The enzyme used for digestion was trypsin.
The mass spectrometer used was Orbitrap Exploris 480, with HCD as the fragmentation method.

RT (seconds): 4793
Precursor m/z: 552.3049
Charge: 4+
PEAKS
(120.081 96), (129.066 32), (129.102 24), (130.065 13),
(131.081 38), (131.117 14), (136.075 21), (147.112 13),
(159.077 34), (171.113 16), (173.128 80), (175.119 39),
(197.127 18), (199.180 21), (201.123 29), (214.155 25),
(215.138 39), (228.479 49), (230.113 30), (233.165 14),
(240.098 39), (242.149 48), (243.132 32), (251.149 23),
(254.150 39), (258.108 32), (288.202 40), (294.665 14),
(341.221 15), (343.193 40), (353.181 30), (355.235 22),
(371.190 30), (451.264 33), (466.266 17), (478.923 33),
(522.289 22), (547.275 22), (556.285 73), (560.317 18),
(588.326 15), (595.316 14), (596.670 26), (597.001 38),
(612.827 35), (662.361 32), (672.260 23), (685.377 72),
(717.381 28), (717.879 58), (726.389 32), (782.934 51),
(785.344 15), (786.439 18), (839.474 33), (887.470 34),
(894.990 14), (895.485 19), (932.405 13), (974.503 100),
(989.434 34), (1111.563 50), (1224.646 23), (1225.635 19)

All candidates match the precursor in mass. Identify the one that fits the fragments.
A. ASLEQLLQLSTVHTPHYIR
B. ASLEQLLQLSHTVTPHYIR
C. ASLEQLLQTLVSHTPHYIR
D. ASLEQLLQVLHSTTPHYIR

D, that is, ASLEQLLQVLHSTTPHYIR. Matched b and y ion counts: 14 for A, 14 for B, 14 for C and 20 for D.

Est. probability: 99%
Peak annotations: [(131.081, "a2"), (136.075, "imm Y"), (159.077, "b2"), (173.128, "int. SL-CO"), (175.119, "y1"), (201.123, "int. SL"), (214.155, "int. QL-CO"), (215.138, "int. LE-CO"), (230.113, "int. EQ-CO"), (240.098, "int. EQ-H2O"), (242.149, "int. QL"), (243.132, "int. LE"), (251.149, "int. LH"), (254.150, "b3-H2O"), (258.108, "int. EQ"), (288.202, "y2"), (294.665, "y4^2+"), (341.221, "int. LQV"), (343.193, "y5^2+"), (355.235, "int. QLL"), (371.190, "y9^3+"), (451.264, "y3"), (522.289, "y13^3+"), (547.275, "y9-H2O^2+"), (556.285, "y9^2+"), (588.326, "y4"), (612.827, "y10^2+"), (662.361, "y11^2+"), (685.377, "y5"), (717.381, "y12-H2O^2+"), (717.879, "y12-NH3^2+"), (726.389, "y12^2+"), (782.934, "y13^2+"), (839.474, "y14^2+"), (887.470, "y7"), (894.990, "y15-NH3^2+"), (895.485, "y15-NH3^2+ M+1"), (974.503, "y8"), (1111.563, "y9"), (1224.646, "y10")]